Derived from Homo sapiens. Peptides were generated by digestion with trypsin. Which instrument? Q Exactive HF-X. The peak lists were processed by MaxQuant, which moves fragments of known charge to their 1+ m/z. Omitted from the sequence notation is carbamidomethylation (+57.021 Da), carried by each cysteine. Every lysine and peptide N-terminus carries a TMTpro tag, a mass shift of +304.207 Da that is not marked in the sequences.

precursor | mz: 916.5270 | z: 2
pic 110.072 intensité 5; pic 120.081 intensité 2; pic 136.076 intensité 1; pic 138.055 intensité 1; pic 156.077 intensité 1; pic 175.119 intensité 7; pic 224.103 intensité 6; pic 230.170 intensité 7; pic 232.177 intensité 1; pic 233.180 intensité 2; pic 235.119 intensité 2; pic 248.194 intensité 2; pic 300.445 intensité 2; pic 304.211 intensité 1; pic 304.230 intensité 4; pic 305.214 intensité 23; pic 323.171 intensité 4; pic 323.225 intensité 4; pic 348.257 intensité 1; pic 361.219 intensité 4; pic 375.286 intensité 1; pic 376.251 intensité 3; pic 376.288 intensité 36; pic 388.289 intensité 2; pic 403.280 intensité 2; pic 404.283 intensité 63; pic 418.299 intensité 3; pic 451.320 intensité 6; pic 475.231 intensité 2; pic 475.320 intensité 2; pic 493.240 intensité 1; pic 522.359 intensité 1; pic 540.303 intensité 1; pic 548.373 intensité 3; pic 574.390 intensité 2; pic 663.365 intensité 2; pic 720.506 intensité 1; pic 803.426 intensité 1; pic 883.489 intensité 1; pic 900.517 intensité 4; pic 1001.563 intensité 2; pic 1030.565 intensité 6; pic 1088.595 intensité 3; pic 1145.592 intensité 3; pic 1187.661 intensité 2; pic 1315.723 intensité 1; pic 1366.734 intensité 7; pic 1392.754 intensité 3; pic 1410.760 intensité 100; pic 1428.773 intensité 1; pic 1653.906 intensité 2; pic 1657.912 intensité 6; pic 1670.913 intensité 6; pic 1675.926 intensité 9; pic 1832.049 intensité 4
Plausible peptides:
* VP[+15.9949]QVSTPTLVEVSR 0.90
Modified residues: oxidation on P2
Chemical formula: C74[13C]7H139N19[15N]2O26
Calculated monoisotopic mass: 1831.0376 Da
Precursor mass error: +1.0 ppm
Explained intensity: 68%
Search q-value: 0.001
Order not fixed by the main ion series: P7-E11, V12-S13
Peak labels: 175.119: y1+ | 361.219: y3+ | 900.517: y8+ | 1001.563: y9+ | 1088.595: y10+ | 1187.661: y11+ | 1315.723: y12+ | 1428.773: y13+ | 404.283: b1+ | 883.489: y8-NH3+ | 1410.760: y13-H2O+ | 376.288: a1+ | 1832.049: parent+ | 540.303: int(PTLVE) | 305.214: cleaved tag